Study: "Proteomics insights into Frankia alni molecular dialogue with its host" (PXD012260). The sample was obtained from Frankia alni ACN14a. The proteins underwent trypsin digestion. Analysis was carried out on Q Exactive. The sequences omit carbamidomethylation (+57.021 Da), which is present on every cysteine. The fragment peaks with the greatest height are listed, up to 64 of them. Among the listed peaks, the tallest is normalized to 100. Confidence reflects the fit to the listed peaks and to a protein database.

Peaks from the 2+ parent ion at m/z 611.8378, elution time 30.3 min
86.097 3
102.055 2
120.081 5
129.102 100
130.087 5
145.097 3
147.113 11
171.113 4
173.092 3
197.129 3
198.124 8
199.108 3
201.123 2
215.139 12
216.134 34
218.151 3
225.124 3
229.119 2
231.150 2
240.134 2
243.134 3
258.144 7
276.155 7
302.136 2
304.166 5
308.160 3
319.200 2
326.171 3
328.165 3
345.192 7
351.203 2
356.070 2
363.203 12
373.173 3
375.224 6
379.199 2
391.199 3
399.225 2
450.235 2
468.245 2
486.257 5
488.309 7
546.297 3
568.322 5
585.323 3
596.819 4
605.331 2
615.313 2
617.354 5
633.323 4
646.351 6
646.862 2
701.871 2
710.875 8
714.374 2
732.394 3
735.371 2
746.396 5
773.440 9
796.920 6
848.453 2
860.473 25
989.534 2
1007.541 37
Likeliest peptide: SKFSGVELVEK - 99%
Precursor error: +0.4 ppm
Cleavages seen: 9 of 10
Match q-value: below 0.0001
Taxon: Frankia alni
Stretches of unproven order: G5-V6
Annotation:
86.097 immonium L/I
102.055 immonium E
120.081 immonium F
129.102 y1-H2O
130.087 y1-NH3
147.113 y1
198.124 b2-H2O
199.108 b2-NH3
201.123 internal VE-CO
215.139 internal EL-CO
216.134 b2
225.124 internal EL-H2O
229.119 internal VE
243.134 internal EL
258.144 y2-H2O
276.155 y2
345.192 b3-H2O
363.203 b3
373.173 internal SGVE
375.224 y3
391.199 internal FSGV
399.225 internal GVEL
450.235 b4
488.309 y4
568.322 y10^2
617.354 y5
735.371 b7
773.440 y7
848.453 b8
860.473 y8
989.534 y9-H2O
1007.541 y9